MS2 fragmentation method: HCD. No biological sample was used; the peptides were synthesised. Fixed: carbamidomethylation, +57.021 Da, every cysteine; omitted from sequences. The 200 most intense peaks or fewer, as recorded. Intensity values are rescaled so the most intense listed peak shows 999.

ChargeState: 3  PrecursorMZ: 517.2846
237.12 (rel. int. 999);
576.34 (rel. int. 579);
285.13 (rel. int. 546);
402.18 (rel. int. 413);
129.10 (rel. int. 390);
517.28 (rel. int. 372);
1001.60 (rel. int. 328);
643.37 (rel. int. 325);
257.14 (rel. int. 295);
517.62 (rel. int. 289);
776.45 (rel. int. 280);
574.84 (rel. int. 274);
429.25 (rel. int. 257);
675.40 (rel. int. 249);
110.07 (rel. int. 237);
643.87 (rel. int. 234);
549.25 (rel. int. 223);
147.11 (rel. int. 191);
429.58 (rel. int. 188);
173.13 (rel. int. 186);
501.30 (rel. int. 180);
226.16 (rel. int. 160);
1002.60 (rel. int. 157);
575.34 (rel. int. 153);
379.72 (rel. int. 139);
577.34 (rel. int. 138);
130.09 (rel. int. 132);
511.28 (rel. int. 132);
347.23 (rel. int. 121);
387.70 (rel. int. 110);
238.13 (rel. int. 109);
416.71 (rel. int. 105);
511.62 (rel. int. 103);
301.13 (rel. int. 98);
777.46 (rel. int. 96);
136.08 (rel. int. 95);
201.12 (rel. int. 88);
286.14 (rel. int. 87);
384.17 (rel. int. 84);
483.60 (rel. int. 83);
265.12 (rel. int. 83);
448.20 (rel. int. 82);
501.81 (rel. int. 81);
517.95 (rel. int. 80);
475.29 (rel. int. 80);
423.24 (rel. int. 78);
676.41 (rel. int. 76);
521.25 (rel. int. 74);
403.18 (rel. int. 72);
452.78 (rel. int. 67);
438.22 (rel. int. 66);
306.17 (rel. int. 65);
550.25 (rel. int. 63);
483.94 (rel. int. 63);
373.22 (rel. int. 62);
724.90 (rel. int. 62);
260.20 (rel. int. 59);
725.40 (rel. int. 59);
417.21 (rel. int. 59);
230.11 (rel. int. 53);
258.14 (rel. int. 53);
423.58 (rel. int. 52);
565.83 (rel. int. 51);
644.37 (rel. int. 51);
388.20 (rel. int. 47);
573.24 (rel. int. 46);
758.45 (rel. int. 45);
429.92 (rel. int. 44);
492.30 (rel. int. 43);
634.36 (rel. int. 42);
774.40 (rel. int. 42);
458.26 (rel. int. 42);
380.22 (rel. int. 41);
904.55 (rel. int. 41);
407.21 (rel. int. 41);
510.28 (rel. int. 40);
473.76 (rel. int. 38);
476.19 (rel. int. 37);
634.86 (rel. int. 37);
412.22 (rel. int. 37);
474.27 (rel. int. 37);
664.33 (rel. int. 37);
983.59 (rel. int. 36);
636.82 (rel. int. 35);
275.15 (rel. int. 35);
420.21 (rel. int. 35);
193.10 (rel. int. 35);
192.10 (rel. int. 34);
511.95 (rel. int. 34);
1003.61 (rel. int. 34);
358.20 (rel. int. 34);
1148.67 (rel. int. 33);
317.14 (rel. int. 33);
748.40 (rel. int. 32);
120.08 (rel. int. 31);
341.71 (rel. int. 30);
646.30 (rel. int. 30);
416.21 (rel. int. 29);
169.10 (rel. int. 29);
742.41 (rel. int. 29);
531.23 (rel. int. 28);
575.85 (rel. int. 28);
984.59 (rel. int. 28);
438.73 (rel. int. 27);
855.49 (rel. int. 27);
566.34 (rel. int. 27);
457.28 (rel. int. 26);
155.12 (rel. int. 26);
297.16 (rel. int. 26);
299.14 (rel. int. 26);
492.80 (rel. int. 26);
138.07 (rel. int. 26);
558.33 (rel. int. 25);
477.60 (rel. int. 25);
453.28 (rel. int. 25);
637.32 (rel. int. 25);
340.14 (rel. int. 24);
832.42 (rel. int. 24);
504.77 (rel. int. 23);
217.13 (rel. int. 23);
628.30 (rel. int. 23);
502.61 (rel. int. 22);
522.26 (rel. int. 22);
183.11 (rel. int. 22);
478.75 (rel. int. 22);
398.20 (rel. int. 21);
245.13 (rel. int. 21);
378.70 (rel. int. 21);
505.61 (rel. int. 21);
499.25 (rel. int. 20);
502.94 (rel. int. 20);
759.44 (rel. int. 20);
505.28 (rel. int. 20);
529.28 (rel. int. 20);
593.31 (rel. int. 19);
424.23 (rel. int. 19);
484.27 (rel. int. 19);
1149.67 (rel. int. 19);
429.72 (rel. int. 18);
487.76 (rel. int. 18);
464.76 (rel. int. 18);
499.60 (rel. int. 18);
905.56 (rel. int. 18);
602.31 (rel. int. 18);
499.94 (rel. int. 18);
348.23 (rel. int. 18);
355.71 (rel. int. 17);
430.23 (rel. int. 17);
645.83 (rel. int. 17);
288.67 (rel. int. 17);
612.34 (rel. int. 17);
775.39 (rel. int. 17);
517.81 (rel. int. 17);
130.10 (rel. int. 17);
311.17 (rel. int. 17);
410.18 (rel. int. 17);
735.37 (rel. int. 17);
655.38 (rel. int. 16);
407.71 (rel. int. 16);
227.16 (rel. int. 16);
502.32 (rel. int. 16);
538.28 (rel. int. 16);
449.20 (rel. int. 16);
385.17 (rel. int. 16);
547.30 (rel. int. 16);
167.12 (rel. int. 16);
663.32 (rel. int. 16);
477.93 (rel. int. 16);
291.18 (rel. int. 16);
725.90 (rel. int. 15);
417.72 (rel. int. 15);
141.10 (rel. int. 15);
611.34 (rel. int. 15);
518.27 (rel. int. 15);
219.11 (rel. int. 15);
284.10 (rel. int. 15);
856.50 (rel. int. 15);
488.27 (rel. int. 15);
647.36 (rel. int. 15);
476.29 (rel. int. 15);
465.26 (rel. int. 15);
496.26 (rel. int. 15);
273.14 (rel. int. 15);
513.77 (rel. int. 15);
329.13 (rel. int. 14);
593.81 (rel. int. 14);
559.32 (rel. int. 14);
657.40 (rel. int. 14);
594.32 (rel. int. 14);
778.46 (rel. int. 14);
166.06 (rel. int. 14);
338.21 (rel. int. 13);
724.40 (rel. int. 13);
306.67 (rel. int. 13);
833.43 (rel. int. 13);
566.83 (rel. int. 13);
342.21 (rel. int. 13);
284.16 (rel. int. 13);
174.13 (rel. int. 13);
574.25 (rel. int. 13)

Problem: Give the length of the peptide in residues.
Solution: Residues: 13.

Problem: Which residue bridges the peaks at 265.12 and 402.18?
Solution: The separation is 137.06, consistent with histidine (H) at residue mass 137.06.

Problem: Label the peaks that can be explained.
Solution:
y1: 147.11
y2: 260.20
y3: 347.23
y4: 475.29
y5: 576.34
y5++: 288.67
y6: 675.40
y6++: 338.21
y7: 776.45
y8: 904.55
y8++: 452.78
y9: 1001.60
y9++: 501.30
y10: 1148.67
y10++: 574.84
y11++: 643.37
y11+++: 429.25
y12++: 724.90
y12+++: 483.60
b2: 265.12
b3: 402.18
b4: 549.25
b5: 646.30
b6: 774.40
b6++: 387.70
b7++: 438.22
b8++: 487.76
b9++: 538.28
b10++: 602.31
b11++: 645.83
y1-H2O: 129.10
y1-NH3: 130.09
y4-H2O: 457.28
y4-NH3: 458.26
y5-H2O: 558.33
y6-H2O: 657.40
y7-H2O: 758.45
y7-H2O++: 379.72
y9-H2O: 983.59
y9-H2O++: 492.30
y10-H2O++: 565.83
y11-H2O++: 634.36
b3-H2O: 384.17
b4-H2O: 531.23
b6-H2O++: 378.70
b8-H2O++: 478.75
b11-H2O++: 636.82
a2: 237.12
a4: 521.25
parent-H2O+++: 511.28
parent+++: 517.28
int TV-CO: 173.13
int TV-H2O: 183.11
int TV: 201.12
int FP-CO: 217.13
int PK: 226.16
int TQ: 230.11
int FP: 245.13
int HF-CO: 257.14
int YH-CO: 273.14
int HF: 285.13
int TQS-H2O: 299.14
int YH: 301.13
int TQS: 317.14
int FPK: 373.22
int VTQS: 416.21
int TVTQ: 430.23
int YHF: 448.20
int HFPK: 510.28
int PKTVTQ: 655.38
imm H: 110.07
imm F: 120.08
imm Y: 136.08
y1-H2O isotope: 130.10
int TV-CO isotope: 174.13
int PK isotope: 227.16
a2 isotope: 238.13
int HF-CO isotope: 258.14
int HF isotope: 286.14
y3 isotope: 348.23
y7-H2O++ isotope: 380.22
b6++ isotope: 388.20
b3 isotope: 403.18
y11+++ isotope: 429.58
y11+++ 2nd isotope: 429.92
b7++ isotope: 438.73
int YHF isotope: 449.20
y8++ isotope: 453.28
y4 isotope: 476.29
y12+++ isotope: 483.94
y12+++ 2nd isotope: 484.27
b8++ isotope: 488.27
y9-H2O++ isotope: 492.80
y9++ isotope: 501.81
parent-H2O+++ isotope: 511.62
parent-H2O+++ 2nd isotope: 511.95
parent+++ isotope: 517.62
parent+++ 2nd isotope: 517.95
a4 isotope: 522.26
b4 isotope: 550.25
y10-H2O++ isotope: 566.34
y10-H2O++ 2nd isotope: 566.83
y10++ isotope: 575.34
y10++ 2nd isotope: 575.85
y5 isotope: 577.34
y11-H2O++ isotope: 634.86
b11-H2O++ isotope: 637.32
y11++ isotope: 643.87
y11++ 2nd isotope: 644.37
y6 isotope: 676.41
y12++ isotope: 725.40
y12++ 2nd isotope: 725.90
y7-H2O isotope: 759.44
b6 isotope: 775.39
y7 isotope: 777.46
y7 2nd isotope: 778.46
y8 isotope: 905.56
y9-H2O isotope: 984.59
y9 isotope: 1002.60
y9 2nd isotope: 1003.61
y10 isotope: 1149.67

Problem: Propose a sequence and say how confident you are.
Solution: {"TYHFPKTVTQSLK": "99%"}